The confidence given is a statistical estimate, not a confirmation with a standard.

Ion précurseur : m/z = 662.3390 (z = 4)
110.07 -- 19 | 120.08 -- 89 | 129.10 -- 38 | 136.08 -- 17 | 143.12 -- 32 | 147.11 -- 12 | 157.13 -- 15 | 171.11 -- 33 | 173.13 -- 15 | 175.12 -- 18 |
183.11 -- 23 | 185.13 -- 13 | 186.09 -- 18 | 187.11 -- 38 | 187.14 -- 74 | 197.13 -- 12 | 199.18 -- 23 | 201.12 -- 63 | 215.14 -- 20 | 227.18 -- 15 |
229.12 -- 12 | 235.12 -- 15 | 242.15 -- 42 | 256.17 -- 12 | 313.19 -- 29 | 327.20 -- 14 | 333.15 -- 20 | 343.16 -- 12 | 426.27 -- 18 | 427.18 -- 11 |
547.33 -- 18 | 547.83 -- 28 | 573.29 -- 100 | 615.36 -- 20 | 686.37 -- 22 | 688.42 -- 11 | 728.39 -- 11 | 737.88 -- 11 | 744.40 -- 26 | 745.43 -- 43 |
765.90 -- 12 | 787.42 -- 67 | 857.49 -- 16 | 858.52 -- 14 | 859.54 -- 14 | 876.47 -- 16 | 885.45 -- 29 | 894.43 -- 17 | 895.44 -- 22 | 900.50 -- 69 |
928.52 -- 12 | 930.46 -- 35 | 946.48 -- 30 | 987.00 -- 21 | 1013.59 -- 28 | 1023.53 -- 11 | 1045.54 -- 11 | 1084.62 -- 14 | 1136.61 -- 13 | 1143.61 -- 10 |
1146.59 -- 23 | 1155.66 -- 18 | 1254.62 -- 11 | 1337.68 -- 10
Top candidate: EVFGQLLADQAHGHSQALEALQQR
Confidence: probable
Other contenders: nothing close
Formula: C114H180N36O37
Calculated mass: 2645.3310 Da
Precursor error: -1.6 ppm
Intensity explained: 28%
Bond coverage: 11 of 23
Protein's organism: Mus musculus
Observed mass: 2645.327 Da
Stretches of unproven order: E1-V2, F3-L6, A8-A11, G13-H14, S15-Q16, A20-Q23
Ions assigned: 110.07 = imm H, 120.08 = imm F, 175.12 = y1, 201.12 = a2, 229.12 = b2, 313.19 = int QAL, 333.15 = int FGQ, 426.27 = int QLLA, 615.36 = y5, 737.88 = y13++, 744.40 = y6, 857.49 = y7, 895.44 = b17++, 928.52 = y8, 930.46 = y17++, 987.00 = y18++, 1143.61 = y10, 1337.68 = y12
Probable co-eluting peptide: DVQIGDIVTVGEC(cam)RPLSK/3 at m/z 662.68, with 147.11 = y1, 343.16 = b3, 946.48 = y8, 1045.54 = y9, 1146.59 = y10

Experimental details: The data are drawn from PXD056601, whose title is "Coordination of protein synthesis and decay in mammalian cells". Sample origin: Mus musculus. The protease used was trypsin. Tandem mass spectra were obtained on Orbitrap Exploris 480 by means of HCD fragmentation.